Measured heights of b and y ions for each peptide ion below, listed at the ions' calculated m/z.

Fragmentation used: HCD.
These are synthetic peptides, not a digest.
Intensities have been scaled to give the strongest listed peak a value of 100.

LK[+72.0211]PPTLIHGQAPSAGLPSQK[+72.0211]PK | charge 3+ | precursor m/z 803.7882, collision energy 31
147.113	14	y1
244.166	19	y2
305.184	1	b5++
314.207	58	b2
378.716	12	y6++
435.258	1	y7++
444.282	7	y3
499.287	1	y9++
591.330	3	y11++
659.372	15	y5
663.382	1	b12++
722.445	1	b6
756.425	61	y6
787.918	4	y15++
844.460	10	y16++
869.509	3	y7
901.002	4	y17++
926.531	16	y8
983.541	3	b19++
997.568	7	y9
1000.052	7	y19++
1048.579	100	y20++
1084.600	6	y10
1181.652	17	y11
1228.705	1	b11
1252.690	4	y12
1380.748	3	y13
1437.770	4	y14
1574.828	9	y15

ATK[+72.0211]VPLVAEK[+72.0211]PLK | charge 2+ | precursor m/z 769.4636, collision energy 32
147.113	9	y1
173.092	3	b2
260.197	5	y2
357.250	9	y3
373.208	51	b3
391.245	1	b7++
472.277	18	b4
533.829	6	y9++
557.366	11	y4
583.363	1	y10++
682.413	4	b6
683.421	2	y11++
686.408	3	y5
757.445	8	y6
781.482	1	b7
856.514	7	y7
969.598	4	y8
981.562	2	b9
1066.651	100	y9
1165.719	12	y10
1365.835	1	y11

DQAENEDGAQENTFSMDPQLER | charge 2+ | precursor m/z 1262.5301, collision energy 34
175.119	14	y1
244.093	19	b2
304.162	6	y2
315.130	11	b3
444.173	4	b4
642.357	100	y5
687.258	3	b6
757.384	6	y6
888.424	3	y7
975.456	11	y8
1122.525	7	y9
1337.615	6	y11
1466.658	3	y12
1594.717	4	y13
1722.775	3	y15

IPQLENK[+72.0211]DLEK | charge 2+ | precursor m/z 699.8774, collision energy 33
147.113	31	y1
211.144	1	b2
276.155	27	y2
339.203	75	b3
389.239	19	y3
452.287	5	b4
562.303	1	b9++
581.329	1	b5
695.372	1	b6
1010.515	17	b8
1060.552	100	y8
1123.599	7	b9
1252.642	3	b10

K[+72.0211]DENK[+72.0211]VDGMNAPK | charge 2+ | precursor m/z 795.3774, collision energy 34
147.113	14	y1
244.166	100	y2
315.203	21	y3
316.150	64	b2
429.246	22	y4
445.193	33	b3
559.236	36	b4
560.286	4	y5
617.308	57	y6
732.334	77	y7
759.352	38	b5
831.403	78	y8
973.447	4	b7
1031.519	39	y9
1145.562	30	y10
1274.604	24	y11
1346.589	4	b11
1389.631	22	y12

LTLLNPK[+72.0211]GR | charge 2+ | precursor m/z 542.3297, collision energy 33
175.119	7	y1
215.139	30	b2
232.140	6	y2
265.158	7	y4++
322.180	4	y5++
328.223	10	b3
378.722	1	y6++
432.257	3	y3
435.264	1	y7++
441.307	2	b4
485.788	1	y8++
529.309	100	y4
555.350	1	b5
643.352	97	y5
756.436	75	y6
869.520	62	y7
970.568	22	y8